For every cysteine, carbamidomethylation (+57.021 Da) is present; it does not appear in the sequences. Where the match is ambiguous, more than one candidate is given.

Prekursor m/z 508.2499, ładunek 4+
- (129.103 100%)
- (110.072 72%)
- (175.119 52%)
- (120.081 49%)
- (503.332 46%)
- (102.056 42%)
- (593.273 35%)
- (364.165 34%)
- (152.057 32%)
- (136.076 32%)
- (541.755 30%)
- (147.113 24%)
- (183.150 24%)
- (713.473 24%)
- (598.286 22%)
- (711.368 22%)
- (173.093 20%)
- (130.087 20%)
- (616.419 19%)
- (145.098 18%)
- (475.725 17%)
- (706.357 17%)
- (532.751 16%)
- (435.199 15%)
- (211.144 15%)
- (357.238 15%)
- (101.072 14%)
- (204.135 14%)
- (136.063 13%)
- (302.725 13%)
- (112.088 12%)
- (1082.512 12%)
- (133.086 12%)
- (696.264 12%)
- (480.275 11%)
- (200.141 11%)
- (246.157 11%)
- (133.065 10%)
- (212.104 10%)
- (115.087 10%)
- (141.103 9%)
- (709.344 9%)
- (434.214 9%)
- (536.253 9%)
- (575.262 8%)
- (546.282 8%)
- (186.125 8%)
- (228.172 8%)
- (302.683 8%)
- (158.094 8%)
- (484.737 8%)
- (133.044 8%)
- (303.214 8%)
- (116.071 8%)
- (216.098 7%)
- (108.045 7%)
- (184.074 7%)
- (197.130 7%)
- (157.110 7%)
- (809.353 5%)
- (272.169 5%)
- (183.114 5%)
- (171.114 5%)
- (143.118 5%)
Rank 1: TAVHHYTGTNIELGTACGK
Match confidence: 0.99
Modifications: only the fixed ones | Calculated mass: 2028.9687 Da | Mass error: +0.9 ppm | Bonds covered: 13 of 18 | Source protein: Large ribosomal subunit protein eL30 (rpl-30, Q7S7F1) | Order not shown by the fragments: T1-A2, V3-H5, T7-G8, I11-E12
Fragment matches: y1-H2O+ at 129.103; Imm-H at 110.072; Imm-E at 102.056; y6+ at 593.273; y3+ at 364.165; Imm-Y at 136.076; b10++ at 541.755; y1+ at 147.113; b2+ at 173.093; y1-NH3+ at 130.087; a2+ at 145.098; b9-H2O++ at 475.725; y7+ at 706.357; b10-H2O++ at 532.751; y4+ at 435.199; y2+ at 204.135; b10+ at 1082.512; b6+ at 709.344; b8++ at 434.214; y5+ at 536.253; y6-H2O+ at 575.262; b5+ at 546.282; y2-H2O+ at 186.125; b9++ at 484.737; Imm-C(cam) at 133.044

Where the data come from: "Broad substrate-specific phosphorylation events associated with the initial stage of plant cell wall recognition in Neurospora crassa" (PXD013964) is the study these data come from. Source organism: Neurospora crassa. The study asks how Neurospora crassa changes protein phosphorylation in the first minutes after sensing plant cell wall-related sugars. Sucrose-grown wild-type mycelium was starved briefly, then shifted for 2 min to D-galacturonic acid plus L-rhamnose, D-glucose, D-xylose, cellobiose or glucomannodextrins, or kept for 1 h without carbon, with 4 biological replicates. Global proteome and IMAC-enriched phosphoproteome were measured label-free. The sample: strain: FGSC 2489; genotype: wild type; medium: Vogel's salts, pre-grown on 2% sucrose; treatment: cellobiose; dose: 0.5%; time: 2 minute; extract: IMAC phosphopeptide enrichment. Proteolysis was carried out with trypsin. Spectrometer: Q Exactive.